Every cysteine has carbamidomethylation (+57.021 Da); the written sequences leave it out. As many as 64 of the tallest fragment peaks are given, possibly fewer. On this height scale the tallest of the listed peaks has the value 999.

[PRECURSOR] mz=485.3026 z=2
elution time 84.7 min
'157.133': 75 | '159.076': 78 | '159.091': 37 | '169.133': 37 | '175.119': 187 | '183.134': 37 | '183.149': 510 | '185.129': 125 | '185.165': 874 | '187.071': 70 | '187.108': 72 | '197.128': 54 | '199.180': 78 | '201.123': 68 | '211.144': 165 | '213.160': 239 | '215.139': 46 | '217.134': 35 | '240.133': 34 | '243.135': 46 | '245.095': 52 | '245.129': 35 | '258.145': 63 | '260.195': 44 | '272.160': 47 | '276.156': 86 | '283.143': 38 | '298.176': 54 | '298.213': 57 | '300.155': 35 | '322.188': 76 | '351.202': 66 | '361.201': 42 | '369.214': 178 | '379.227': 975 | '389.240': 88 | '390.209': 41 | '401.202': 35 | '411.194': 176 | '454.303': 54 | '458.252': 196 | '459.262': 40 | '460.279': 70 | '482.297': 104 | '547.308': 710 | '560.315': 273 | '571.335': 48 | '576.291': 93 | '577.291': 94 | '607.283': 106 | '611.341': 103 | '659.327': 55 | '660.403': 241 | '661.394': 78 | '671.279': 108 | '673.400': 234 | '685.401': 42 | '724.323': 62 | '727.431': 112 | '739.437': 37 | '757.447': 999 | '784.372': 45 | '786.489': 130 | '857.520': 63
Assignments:
* 276.156 = y2 +EK
* 389.240 = y3 +L
* 460.279 = y4 +A
* 547.308 = y5 +S
* 660.403 = y6 +I
* 757.447 = y7 +P
* 379.227 = y7 2+
* 213.160 = b2 +IV
* 258.145 = y2-H2O
* 322.188 = y6-NH3 2+
* 739.437 = y7-H2O
* 185.165 = a2
* 157.133 = int. AL-CO
* 159.076 = int. SA
* 169.133 = int. VP-CO
* 183.149 = int. PI-CO
* 185.129 = int. AL
* 197.128 = int. VP
* 201.123 = int. IS
* 211.144 = int. PI
* 215.139 = int. LE-CO
* 243.135 = int. LE
* 272.160 = int. ISA
* 298.176 = int. PIS
* 369.214 = int. PISA
* 401.202 = int. SALE
* 482.297 = int. PISAL
* 611.341 = int. PISALE
Candidate: IVPISALEK - 99%
Modified residues: none; Formula: C45H80N10O13; Matched intensity: 68%; Backbone bonds with an ion: 6 of 8; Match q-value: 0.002; Protein match: NADH dehydrogenase I chain G (nuoG, O66748); Protein positions: 127-135; Organism: Aquifex aeolicus; Measured neutral mass: 968.591 Da; Order not fixed by the main ion series: I1-V2, E8-K9

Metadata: The sample analysed here came from Aquifex aeolicus. Sample details: strain: VF5; material: cells; medium: SME mineral medium with thiosulfate under H2/CO2; time: late exponential phase; extract: total protein extract (5% SDS), S-Trap digestion. Digested with trypsin. Spectra were acquired by HCD fragmentation; the instrument was Q Exactive.